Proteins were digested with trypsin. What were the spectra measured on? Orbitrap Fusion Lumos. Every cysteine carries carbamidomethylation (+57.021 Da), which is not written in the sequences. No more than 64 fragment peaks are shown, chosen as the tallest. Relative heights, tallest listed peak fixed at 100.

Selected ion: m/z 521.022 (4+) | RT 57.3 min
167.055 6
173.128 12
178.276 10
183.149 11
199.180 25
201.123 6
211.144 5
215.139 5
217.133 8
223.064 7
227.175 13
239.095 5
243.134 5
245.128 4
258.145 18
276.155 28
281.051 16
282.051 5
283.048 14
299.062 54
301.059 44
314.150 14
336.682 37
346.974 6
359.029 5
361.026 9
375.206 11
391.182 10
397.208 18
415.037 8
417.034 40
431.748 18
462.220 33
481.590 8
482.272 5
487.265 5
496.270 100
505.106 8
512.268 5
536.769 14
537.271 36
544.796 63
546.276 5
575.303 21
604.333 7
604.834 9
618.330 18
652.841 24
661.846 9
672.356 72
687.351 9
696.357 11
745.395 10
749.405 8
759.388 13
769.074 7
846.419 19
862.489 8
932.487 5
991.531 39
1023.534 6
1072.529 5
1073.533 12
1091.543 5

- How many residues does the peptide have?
  Length: 18 residues.

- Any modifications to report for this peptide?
  No, nothing to report.

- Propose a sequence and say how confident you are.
  * HDNRLLLEPFSSPIADEK, probability 99%

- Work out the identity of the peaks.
  183.149 (int(PI-CO)), 199.180 (int(LL-CO)), 211.144 (int(PI)), 215.139 (int(LE-CO)), 217.133 (int(PF-CO)), 227.175 (int(LL)), 243.134 (int(LE)), 245.128 (int(PF)), 258.145 (y(2)-H2O), 276.155 (y(2)), 336.682 (y(6)++), 375.206 (b(6)++), 391.182 (y(3)), 397.208 (int(PIAD)), 431.748 (b(7)++), 462.220 (y(4)), 487.265 (b(8)-H2O++), 496.270 (b(8)++), 536.769 (y(10)-H2O++), 544.796 (b(9)++), 575.303 (y(5)), 618.330 (b(10)++), 652.841 (b(11)-H2O++), 661.846 (b(11)++), 672.356 (y(6)), 696.357 (b(12)-H2O++), 749.405 (b(6)), 759.388 (y(7)), 846.419 (y(8)), 862.489 (b(7)), 991.531 (b(8)), 1072.529 (y(10)-H2O)

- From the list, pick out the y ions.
  y2, y3, y4, y5, y6, y7 and y8.

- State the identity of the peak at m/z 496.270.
  m/z 496.270 is b(8)++: the first 8 residues (HDNRLLLE), charge 2+.